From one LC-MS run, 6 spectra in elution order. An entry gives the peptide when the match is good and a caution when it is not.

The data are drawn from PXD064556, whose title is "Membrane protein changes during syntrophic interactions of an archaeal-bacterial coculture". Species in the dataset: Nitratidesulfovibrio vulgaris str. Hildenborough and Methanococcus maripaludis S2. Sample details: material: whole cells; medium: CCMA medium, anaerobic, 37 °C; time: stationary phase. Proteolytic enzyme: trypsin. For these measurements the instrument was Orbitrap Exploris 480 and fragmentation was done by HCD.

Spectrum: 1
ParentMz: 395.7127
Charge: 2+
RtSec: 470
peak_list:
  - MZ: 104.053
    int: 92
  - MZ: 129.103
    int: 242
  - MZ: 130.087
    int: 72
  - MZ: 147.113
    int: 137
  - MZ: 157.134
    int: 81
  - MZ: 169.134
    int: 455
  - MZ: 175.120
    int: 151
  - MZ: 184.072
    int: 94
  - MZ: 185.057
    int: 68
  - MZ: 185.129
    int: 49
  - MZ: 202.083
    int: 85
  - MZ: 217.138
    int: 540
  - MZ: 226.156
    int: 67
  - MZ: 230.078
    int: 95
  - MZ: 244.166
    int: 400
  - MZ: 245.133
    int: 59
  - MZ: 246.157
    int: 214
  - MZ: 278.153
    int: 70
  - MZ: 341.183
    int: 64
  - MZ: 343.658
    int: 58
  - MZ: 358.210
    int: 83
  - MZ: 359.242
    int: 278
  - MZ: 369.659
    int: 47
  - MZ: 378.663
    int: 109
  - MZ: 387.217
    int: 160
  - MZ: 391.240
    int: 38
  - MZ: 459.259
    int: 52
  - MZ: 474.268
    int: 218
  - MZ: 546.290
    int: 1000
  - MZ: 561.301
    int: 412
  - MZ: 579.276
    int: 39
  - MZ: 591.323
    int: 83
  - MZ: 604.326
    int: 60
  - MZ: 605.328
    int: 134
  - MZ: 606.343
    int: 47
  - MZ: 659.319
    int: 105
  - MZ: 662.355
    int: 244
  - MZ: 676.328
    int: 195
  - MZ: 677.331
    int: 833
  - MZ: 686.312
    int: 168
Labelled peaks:
m/z 147.113: y1
m/z 244.166: y2
m/z 358.210: y3
m/z 459.259: y4
m/z 546.290: y5
m/z 677.331: y6
m/z 245.133: b2
m/z 129.103: y1-H2O
m/z 130.087: y1-NH3
m/z 226.156: y2-H2O
m/z 341.183: y3-NH3
m/z 659.319: y6-H2O
m/z 217.138: a2
m/z 104.053: imm M
Proposed peptide: IMSTNPK (confidence 99%)
Molecular formula: C33H59N9O11S
Backbone bonds with an ion: 6 of 6
Observed mass: 789.411 Da
Stretches of unproven order: none
Probably co-isolated: NDSDLAR (2+, m/z 395.69): y1 175.120, b2 230.078, y2 246.157, y3 359.242, y4 474.268, y5 561.301, y6 676.328

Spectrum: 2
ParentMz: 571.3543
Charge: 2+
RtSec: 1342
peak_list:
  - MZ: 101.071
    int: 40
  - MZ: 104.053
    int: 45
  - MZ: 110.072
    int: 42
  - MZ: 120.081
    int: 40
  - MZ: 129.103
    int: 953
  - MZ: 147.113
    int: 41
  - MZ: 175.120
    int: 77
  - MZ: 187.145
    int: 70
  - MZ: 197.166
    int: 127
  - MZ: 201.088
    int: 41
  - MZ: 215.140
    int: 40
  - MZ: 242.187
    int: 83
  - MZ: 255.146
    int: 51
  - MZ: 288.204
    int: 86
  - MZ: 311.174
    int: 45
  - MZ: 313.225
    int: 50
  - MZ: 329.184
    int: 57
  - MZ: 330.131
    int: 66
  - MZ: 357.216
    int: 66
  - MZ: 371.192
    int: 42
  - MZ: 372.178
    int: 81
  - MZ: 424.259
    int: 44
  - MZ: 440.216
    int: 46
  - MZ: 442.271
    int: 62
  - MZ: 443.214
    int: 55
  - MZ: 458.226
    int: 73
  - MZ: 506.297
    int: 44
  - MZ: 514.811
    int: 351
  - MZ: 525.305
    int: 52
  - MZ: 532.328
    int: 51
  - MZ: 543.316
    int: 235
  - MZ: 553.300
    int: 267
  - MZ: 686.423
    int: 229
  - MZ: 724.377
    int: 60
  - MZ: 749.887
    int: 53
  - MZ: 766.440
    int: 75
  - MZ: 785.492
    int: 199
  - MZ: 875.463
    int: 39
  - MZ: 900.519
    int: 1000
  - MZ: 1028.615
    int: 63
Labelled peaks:
m/z 175.120: y1
m/z 288.204: y2
m/z 686.423: y6
m/z 785.492: y7
m/z 900.519: y8
m/z 1028.615: y9
m/z 514.811: y9++
m/z 242.187: b2
m/z 357.216: b3
m/z 506.297: y9-NH3++
m/z 553.300: b5-H2O
m/z 330.131: int DVD
m/z 458.226: int KDVD
Proposed peptide: IKDVDALVIR (confidence 99%)
Molecular formula: C51H92N14O15
Backbone bonds with an ion: 6 of 9
Observed mass: 1140.694 Da
Stretches of unproven order: D5-V8

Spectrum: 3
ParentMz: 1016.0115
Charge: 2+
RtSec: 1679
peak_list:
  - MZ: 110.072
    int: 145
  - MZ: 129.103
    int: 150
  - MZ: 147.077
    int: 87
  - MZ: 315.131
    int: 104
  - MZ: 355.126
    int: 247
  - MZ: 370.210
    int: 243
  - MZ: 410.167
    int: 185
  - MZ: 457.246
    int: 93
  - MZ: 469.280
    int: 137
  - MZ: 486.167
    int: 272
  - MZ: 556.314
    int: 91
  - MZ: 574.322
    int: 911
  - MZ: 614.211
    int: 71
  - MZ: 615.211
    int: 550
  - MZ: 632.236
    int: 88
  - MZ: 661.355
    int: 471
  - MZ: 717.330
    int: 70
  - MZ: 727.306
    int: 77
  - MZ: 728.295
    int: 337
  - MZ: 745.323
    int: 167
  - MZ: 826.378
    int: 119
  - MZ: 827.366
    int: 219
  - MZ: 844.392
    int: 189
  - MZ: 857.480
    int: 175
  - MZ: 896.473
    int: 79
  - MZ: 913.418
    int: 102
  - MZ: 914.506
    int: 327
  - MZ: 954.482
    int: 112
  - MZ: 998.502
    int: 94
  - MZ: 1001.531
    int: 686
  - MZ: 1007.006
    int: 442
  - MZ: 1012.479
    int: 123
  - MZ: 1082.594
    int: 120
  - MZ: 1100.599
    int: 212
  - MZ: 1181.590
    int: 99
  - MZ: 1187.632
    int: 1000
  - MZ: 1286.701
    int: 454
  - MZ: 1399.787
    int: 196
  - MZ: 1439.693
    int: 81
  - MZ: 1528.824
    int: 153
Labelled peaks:
m/z 574.322: y6
m/z 661.355: y7
m/z 857.480: y9
m/z 914.506: y10
m/z 1001.531: y11
m/z 1100.599: y12
m/z 1187.632: y13
m/z 1286.701: y14
m/z 1399.787: y15
m/z 1528.824: y16
m/z 315.131: b3
m/z 632.236: b6
m/z 745.323: b7
m/z 844.392: b8
m/z 556.314: y6-H2O
m/z 1082.594: y12-H2O
m/z 355.126: b4-NH3
m/z 486.167: b5-NH3
m/z 615.211: b6-NH3
m/z 727.306: b7-H2O
m/z 728.295: b7-NH3
m/z 826.378: b8-H2O
m/z 827.366: b8-NH3
m/z 913.418: b9-H2O
m/z 1012.479: b10-H2O
m/z 1439.693: b15-H2O
m/z 954.482: b20-H2O++
m/z 717.330: a7
m/z 1007.006: prec-H2O++
m/z 370.210: int PGSK
m/z 469.280: int PGSKV
Proposed peptide: QGEGMELVSVSGPVSPGSKVS (confidence 99%)
Molecular formula: C85H143N23O32S
Backbone bonds with an ion: 11 of 20
Observed mass: 2030.008 Da
Stretches of unproven order: Q1-E3, G4-M5, P13-V14, P16-S21

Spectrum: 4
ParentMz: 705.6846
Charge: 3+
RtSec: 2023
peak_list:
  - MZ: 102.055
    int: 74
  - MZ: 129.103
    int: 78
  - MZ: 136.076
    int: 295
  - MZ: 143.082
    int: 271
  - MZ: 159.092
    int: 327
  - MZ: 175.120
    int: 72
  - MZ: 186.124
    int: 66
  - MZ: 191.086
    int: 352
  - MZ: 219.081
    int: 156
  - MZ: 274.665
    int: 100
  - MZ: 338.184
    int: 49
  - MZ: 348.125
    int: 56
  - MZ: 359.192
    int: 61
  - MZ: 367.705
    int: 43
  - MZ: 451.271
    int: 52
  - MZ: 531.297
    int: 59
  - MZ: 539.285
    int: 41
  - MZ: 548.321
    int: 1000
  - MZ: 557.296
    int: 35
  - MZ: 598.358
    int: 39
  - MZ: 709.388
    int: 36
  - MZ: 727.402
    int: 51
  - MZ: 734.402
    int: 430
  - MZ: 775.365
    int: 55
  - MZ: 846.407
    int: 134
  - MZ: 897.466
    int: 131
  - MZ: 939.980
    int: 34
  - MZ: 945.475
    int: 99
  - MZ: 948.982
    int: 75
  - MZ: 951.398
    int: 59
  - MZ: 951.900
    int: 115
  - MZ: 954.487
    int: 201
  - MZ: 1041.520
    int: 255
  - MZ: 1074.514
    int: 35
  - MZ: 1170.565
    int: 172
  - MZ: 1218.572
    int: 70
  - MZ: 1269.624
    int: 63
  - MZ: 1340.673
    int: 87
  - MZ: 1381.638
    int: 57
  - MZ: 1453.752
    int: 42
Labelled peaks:
m/z 175.120: y1
m/z 338.184: y2
m/z 451.271: y3
m/z 548.321: y4
m/z 274.665: y4++
m/z 734.402: y5
m/z 367.705: y5++
m/z 897.466: y6
m/z 954.487: y7
m/z 1041.520: y8
m/z 1170.565: y9
m/z 1269.624: y10
m/z 1340.673: y11
m/z 1453.752: y12
m/z 948.982: y16++
m/z 219.081: b2
m/z 348.125: b3
m/z 775.365: b7
m/z 846.407: b8
m/z 945.475: b9
m/z 1074.514: b10
m/z 1218.572: b12
m/z 1381.638: b13
m/z 531.297: y4-NH3
m/z 359.192: y5-NH3++
m/z 939.980: y16-H2O++
m/z 191.086: a2
m/z 186.124: int GK
m/z 102.055: imm E
m/z 136.076: imm Y
m/z 159.092: imm W
Proposed peptide: SMEEGKLAVESGYWPLYR (confidence 99%)
Molecular formula: C96H143N23O29S
Backbone bonds with an ion: 14 of 17
Observed mass: 2114.032 Da
Stretches of unproven order: S1-M2, E4-K6

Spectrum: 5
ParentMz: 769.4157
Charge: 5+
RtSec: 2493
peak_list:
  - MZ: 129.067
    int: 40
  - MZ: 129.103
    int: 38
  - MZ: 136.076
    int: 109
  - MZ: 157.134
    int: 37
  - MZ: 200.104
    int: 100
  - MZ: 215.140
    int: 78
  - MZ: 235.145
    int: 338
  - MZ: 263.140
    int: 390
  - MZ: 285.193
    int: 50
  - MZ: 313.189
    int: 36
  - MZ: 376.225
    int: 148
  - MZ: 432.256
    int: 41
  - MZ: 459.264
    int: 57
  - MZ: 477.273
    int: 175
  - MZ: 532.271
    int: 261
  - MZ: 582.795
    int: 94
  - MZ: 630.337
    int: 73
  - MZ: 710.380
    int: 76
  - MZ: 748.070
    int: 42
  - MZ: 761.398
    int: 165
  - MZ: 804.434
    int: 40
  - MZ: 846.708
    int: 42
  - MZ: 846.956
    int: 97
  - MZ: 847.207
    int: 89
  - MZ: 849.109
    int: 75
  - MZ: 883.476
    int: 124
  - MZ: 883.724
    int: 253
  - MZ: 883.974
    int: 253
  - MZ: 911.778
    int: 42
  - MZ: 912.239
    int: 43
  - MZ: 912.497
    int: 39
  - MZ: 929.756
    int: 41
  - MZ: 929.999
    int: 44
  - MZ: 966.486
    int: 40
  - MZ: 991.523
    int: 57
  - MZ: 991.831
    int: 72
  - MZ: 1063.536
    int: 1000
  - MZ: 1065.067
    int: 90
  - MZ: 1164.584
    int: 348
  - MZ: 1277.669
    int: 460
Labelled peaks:
m/z 1065.067: y19++
m/z 710.380: y19+++
m/z 748.070: y20+++
m/z 849.109: y23+++
m/z 129.067: b2
m/z 200.104: b3
m/z 313.189: b4
m/z 129.103: y1-H2O
m/z 285.193: a4
Proposed peptide: GAAIFAVLKGALDAGMDIPHGDKIIADEERLNGTHVK (confidence 60%); or none of these (confidence 40%)
Observed mass: 3842.042 Da
Probably co-isolated: YVLTPDIFDSLEK (2+, m/z 770.41): b2 263.140, b3 376.225, b4 477.273, y8 966.486, y9 1063.536, y10 1164.584, y11 1277.669

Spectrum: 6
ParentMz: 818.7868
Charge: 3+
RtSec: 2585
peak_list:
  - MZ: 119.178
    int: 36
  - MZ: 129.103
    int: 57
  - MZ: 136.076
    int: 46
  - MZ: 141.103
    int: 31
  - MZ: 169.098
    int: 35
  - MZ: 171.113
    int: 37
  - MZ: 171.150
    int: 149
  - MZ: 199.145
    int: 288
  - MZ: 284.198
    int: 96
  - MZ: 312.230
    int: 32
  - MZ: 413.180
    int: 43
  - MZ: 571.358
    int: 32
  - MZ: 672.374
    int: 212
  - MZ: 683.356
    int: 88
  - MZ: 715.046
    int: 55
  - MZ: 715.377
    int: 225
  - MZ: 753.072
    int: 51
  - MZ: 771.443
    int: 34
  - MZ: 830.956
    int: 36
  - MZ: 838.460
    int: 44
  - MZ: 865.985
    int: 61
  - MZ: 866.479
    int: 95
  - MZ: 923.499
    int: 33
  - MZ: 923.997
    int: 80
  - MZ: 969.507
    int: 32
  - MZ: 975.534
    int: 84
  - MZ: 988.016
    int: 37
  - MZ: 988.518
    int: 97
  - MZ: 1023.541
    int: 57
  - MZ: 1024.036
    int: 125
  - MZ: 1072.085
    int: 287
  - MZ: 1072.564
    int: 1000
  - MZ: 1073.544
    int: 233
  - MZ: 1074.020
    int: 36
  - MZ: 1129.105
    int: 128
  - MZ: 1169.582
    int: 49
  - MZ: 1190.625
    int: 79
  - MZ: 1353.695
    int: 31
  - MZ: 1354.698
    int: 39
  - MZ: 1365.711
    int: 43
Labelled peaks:
m/z 571.358: y5
m/z 865.985: y15++
m/z 923.499: y16++
m/z 988.016: y17++
m/z 1023.541: y18++
m/z 715.046: y19+++
m/z 199.145: b2
m/z 312.230: b3
m/z 171.150: a2
m/z 136.076: imm Y
m/z 866.479: y15++ iso1
m/z 1024.036: y18++ iso1
Proposed peptide: VVIPAEDAYGERLEELVISVPR (confidence 90%)
Molecular formula: C110H180N28O35
Backbone bonds with an ion: 7 of 21
Observed mass: 2453.339 Da
Stretches of unproven order: A8-V17, I18-R22
Probably co-isolated: GLLYSQGFVPWELK (2+, m/z 818.95): b2 171.113, b3 284.198, y5 672.374, y6 771.443, y8 975.534, y10 1190.625, y11 1353.695